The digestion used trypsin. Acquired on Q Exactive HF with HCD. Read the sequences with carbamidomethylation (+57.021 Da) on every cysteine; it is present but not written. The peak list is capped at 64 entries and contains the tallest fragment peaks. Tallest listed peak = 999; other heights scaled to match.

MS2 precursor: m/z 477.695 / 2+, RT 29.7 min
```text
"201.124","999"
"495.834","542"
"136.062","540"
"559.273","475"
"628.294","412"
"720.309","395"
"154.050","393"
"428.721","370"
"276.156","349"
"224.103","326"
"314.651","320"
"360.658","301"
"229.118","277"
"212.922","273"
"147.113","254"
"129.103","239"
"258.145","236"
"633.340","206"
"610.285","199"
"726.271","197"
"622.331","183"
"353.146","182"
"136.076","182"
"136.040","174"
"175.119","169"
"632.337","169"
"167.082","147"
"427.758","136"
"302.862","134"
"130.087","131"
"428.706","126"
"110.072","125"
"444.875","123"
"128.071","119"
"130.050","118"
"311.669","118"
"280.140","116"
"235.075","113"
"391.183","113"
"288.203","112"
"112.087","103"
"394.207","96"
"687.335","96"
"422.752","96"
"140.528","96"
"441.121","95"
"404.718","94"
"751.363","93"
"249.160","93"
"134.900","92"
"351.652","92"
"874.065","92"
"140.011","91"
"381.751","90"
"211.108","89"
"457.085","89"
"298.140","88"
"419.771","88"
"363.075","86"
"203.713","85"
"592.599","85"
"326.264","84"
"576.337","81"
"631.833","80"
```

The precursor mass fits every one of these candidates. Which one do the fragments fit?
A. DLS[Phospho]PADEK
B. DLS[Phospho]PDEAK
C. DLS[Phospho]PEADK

The peptide is DLS[Phospho]PADEK (A).

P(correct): 99%
Identified fragments:
mz,ion
201.124,a2
559.273,y5
628.294,y6-H3PO4
276.156,y2
314.651,y6-H3PO4^2+
229.118,b2
147.113,y1
129.103,y1-H2O
258.145,y2-H2O
726.271,y6
130.087,y1-NH3
428.706,parent-H3PO4^2+
280.140,y5^2+
391.183,y3
211.108,b2-H2O
298.140,b3-H3PO4